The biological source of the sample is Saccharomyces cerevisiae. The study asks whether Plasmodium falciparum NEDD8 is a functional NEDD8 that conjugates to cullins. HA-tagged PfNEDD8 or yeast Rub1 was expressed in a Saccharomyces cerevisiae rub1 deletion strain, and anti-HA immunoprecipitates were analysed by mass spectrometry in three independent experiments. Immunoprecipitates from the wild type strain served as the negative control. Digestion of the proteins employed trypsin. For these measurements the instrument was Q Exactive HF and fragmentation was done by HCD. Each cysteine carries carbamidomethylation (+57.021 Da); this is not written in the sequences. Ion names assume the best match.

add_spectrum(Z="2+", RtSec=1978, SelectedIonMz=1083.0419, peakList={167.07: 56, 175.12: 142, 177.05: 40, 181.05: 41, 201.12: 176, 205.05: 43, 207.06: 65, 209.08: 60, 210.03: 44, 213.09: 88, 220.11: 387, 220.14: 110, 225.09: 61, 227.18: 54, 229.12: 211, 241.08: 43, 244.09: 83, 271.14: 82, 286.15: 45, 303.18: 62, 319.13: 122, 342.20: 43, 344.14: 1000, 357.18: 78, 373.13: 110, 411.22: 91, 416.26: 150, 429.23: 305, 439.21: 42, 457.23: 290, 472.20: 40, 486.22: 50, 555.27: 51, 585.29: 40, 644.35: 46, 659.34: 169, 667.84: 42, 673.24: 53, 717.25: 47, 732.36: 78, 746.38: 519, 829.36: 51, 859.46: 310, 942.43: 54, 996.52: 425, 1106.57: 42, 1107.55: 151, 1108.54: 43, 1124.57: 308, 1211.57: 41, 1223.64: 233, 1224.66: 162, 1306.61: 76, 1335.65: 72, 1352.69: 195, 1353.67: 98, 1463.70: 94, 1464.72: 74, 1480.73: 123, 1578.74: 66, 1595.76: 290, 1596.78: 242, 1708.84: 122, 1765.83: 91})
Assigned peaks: [(344.14, "b3"), (746.38, "y7"), (996.52, "y9"), (859.46, "y8"), (1124.57, "y10"), (429.23, "a4"), (457.23, "b4"), (1595.76, "y14"), (1223.64, "y11"), (229.12, "b2"), (1352.69, "y12"), (201.12, "a2"), (659.34, "y6"), (1107.55, "y10-NH3"), (416.26, "y3"), (175.12, "y1"), (1480.73, "y13"), (1708.84, "y15"), (373.13, "internal DQE"), (1463.70, "y13-NH3"), (244.09, "internal DQ"), (732.36, "y13-NH3++"), (357.18, "internal IDQ"), (1306.61, "b11"), (1335.65, "y12-NH3"), (1578.74, "y14-NH3"), (303.18, "y2"), (227.18, "internal II"), (942.43, "b8"), (486.22, "internal IDQE"), (286.15, "y2-NH3"), (342.20, "internal DII"), (1106.57, "y10-H2O"), (439.21, "b4-H2O"), (667.84, "y12-H2O++"), (472.20, "internal DQEV")]
Top candidate: IDDIIDQEVQHLSGGELQR, probability 99%
Modifications: none | Chemical formula: C91H149N27O34 | Precursor error: -3.1 ppm | Matched intensity: 72% | Backbone bonds with an ion: 15 of 18 | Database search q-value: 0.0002 | Taxon: Saccharomyces cerevisiae | Order taken from the database: I1-D2, G14-E16